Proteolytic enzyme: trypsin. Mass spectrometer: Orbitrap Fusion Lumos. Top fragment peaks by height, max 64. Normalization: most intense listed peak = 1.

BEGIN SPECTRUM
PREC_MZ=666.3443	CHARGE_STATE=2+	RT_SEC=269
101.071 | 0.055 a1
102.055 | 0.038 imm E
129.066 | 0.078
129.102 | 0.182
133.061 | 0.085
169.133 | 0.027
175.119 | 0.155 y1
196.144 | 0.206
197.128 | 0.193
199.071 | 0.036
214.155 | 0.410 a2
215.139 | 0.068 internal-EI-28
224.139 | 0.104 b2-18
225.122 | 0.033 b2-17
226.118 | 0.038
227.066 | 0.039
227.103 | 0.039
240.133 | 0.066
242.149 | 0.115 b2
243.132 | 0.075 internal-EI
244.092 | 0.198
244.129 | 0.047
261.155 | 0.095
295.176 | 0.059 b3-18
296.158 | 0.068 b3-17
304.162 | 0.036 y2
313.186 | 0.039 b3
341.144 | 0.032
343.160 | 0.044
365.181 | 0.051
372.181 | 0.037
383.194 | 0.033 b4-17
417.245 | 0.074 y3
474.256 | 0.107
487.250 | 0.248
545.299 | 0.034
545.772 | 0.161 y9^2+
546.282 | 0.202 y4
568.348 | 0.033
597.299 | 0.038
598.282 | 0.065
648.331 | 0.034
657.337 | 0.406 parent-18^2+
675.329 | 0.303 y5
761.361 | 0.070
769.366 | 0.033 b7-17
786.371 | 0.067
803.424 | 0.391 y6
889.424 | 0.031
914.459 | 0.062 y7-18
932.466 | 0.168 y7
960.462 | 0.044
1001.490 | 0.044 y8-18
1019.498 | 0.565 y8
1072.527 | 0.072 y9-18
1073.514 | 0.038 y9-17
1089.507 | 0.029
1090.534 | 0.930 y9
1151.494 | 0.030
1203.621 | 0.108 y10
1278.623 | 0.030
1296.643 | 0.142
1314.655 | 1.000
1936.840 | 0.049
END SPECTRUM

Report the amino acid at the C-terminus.
It is arginine (R).

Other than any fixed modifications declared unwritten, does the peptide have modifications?
No reportable modification.

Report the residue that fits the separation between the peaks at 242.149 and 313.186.
The gap is 71.037, which matches alanine (A), residue mass 71.037.

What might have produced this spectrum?
QIASEKEEIER (firm, 99%)

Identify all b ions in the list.
b2 and b3.

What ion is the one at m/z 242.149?
m/z 242.149: b2, the first 2 residues (QI), charge 1+.